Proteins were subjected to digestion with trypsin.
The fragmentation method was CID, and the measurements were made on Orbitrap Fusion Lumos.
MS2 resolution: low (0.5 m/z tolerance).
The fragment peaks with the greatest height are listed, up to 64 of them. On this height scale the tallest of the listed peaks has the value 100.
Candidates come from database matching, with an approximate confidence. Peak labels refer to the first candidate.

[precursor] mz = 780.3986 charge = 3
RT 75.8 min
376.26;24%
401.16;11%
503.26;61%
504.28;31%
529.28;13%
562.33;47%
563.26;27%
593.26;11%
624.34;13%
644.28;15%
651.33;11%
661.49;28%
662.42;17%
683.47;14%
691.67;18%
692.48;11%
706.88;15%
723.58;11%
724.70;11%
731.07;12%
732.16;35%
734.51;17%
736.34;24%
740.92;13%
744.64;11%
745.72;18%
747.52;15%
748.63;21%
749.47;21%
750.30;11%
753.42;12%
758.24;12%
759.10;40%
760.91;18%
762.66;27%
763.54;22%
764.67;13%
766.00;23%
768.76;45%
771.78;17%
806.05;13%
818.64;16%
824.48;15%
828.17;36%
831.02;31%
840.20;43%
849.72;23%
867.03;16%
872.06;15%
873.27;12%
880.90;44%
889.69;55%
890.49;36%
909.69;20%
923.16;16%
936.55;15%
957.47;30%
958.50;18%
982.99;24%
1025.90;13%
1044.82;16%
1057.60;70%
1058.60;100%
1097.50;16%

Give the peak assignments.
[(376.26, "y1 +K[TMT6plex]"), (562.33, "y2 +W"), (661.49, "y3 +V"), (824.48, "y4 +Y"), (1097.50, "y7 +DGT"), (957.47, "b6"), (840.20, "b13++"), (889.69, "b14++ +V"), (749.47, "b12-H2O++"), (831.02, "b13-H2O++"), (958.50, "b6 M+1")]

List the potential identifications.
EK[TMT6plex]EDPEPSTDGTYVWK[TMT6plex]
Chance of being right: 99%

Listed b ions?
b6, b13 and b14.

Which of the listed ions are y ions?
y1, y2, y3, y4 and y7.

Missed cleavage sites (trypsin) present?
1, after K2.

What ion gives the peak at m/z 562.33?
mz=562.33; ion=y2; description=the last 2 residues (WK), charge 1+